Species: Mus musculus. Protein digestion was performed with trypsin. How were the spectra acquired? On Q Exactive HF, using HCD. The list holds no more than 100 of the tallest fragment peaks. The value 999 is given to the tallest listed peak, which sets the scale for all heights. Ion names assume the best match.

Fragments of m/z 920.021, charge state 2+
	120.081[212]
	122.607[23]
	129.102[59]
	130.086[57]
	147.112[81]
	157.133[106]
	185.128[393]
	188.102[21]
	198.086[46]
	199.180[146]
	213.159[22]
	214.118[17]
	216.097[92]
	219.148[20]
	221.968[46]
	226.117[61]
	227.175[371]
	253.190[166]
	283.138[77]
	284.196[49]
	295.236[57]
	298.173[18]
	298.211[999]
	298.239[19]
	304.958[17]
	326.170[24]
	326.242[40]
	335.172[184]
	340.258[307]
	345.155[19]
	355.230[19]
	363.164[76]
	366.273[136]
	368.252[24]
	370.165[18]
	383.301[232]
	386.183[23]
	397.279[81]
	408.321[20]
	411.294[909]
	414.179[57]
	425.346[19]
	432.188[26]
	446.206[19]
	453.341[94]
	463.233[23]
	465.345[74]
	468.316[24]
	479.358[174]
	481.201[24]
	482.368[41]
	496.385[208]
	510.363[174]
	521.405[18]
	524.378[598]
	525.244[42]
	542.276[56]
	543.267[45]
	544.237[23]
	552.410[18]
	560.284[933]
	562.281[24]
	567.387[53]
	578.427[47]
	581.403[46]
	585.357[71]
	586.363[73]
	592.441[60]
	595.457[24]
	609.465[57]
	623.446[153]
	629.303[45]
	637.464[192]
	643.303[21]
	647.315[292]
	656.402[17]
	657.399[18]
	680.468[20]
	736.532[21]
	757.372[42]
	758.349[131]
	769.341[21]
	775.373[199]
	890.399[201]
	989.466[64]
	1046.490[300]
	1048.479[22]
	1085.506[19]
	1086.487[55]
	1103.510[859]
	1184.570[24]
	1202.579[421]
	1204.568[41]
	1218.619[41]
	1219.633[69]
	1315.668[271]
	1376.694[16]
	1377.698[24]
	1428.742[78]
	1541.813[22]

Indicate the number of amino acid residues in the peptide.
Length: 18 residues.

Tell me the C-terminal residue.
Residue: lysine (K).

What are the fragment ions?
y1-18	129.102
y1-17	130.086
y1	147.112
a2	157.133
b2	185.128
QS-28 internal	188.102
QS-18 internal	198.086
LL-28 internal	199.180
LV internal	213.159
VGG internal	214.118
QS internal	216.097
PQ internal	226.117
LL internal	227.175
PQG internal	283.138
b3	298.211
LLV internal	326.242
y3	335.172
LLL internal	340.258
a4	383.301
b4	411.294
PQGM internal	414.179
y4-17	446.206
LLLL internal	453.341
y4	463.233
a5	496.385
b5	524.378
y5	560.284
a6	609.465
y6-18	629.303
b6	637.464
y6	647.315
b7	736.532
y7-17	758.349
y7	775.373
y8	890.399
y9	989.466
y10	1046.490
y11-18	1085.506
y11-17	1086.487
y11	1103.510
y12-18	1184.570
y12	1202.579
y13	1315.668
y14	1428.742

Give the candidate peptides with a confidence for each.
- ALLLLLVGGVDQSPQGMK (99%)

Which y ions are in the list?
y1, y3, y4, y5, y6, y7, y8, y9, y10, y11, y12, y13 and y14.